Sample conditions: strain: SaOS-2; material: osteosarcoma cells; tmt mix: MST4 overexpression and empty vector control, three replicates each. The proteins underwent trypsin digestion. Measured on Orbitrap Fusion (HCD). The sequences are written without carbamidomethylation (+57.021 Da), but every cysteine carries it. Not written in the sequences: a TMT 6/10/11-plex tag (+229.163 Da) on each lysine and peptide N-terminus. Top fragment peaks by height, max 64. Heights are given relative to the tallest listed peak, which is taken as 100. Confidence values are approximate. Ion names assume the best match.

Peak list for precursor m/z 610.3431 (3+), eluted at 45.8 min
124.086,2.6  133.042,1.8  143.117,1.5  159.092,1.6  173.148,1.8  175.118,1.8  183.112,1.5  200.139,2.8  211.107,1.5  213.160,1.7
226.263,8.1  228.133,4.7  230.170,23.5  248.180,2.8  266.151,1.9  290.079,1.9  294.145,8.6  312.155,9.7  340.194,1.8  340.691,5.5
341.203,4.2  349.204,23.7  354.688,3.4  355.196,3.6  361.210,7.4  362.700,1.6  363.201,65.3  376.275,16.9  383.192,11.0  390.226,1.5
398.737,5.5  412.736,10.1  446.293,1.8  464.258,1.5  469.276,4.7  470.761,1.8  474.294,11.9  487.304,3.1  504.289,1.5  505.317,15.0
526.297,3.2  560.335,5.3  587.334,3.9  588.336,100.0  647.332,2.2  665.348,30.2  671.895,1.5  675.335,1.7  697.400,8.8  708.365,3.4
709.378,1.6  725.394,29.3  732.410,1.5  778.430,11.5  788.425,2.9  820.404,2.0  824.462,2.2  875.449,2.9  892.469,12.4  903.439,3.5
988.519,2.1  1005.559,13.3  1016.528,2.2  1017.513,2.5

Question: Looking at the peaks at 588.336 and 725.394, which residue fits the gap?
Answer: The step is 137.058; histidine (H) has residue mass 137.059 and matches it.

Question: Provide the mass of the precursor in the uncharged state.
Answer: A neutral mass of 1828.007 Da follows from (m/z − 1.00728) × 3.

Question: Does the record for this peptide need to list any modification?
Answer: None.

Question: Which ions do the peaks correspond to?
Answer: Imm-C(cam) 133.042, int(LN-CO) 200.139, int(VL) 213.160, int(LN) 228.133, intact tag 230.170, int(CE) 290.079, b4-NH3++ 354.688, b1 361.210, b4++ 363.201, y1 376.275, b5++ 412.736, int(LNHV) 464.258, b6++ 469.276, b2 474.294, y2-H2O 487.304, y2 505.317, b7++ 526.297, a3 560.335, b3 588.336, y3-H2O 647.332, y3 665.348, a4 697.400, b4-NH3 708.365, b4 725.394, y4 778.430, b5 824.462, y5-NH3 875.449, y5 892.469, y6 1005.559

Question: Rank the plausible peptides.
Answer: {"MLNHVLNICEK": "99%"}